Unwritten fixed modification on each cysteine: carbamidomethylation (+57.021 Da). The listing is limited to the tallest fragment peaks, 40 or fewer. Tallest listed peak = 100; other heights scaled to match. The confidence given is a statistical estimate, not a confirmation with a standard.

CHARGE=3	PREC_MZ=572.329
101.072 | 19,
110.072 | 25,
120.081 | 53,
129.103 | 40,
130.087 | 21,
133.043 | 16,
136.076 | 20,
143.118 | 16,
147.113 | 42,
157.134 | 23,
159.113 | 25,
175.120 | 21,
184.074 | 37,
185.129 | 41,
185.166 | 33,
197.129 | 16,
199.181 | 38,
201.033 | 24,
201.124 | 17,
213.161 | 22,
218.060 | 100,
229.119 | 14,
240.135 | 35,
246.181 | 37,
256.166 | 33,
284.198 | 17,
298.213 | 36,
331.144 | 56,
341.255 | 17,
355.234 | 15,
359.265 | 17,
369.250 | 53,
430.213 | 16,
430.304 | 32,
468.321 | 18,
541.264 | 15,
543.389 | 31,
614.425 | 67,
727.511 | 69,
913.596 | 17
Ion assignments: 218.06 (b2); 727.51 (y7); 614.43 (y6); 331.14 (b3); 369.25 (internal LALA); 147.11 (y1); 185.13 (internal LA); 129.10 (y1-H2O); 246.18 (y2); 298.21 (internal LAL); 185.17 (internal IV-CO); 256.17 (internal ALA); 430.30 (y4); 543.39 (y5); 157.13 (internal LA-CO); 213.16 (internal IV); 130.09 (y1-NH3); 359.27 (y3); 201.12 (internal LS); 341.26 (y3-H2O); 284.20 (internal VLA); 133.04 (imm(C(cam))); 430.21 (b4); 229.12 (internal DL)
Leading candidate: GCIVGSDLSVLALAIVK
Chance of being right: 99%
Could also be: none found
Mods: only the fixed ones | Formula: C76H135N19O23S | Calculated mass: 1713.9699 Da | Intensity explained: 68% | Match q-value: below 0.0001

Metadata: The sample was taken from Neurospora crassa. Recorded for this sample: strain: FGSC 2489; genotype: wild type; medium: Vogel's salts, pre-grown on 2% sucrose; treatment: cellobiose; dose: 0.5%; time: 2 minute. The proteins were cleaved with trypsin. The mass spectrometer was Q Exactive.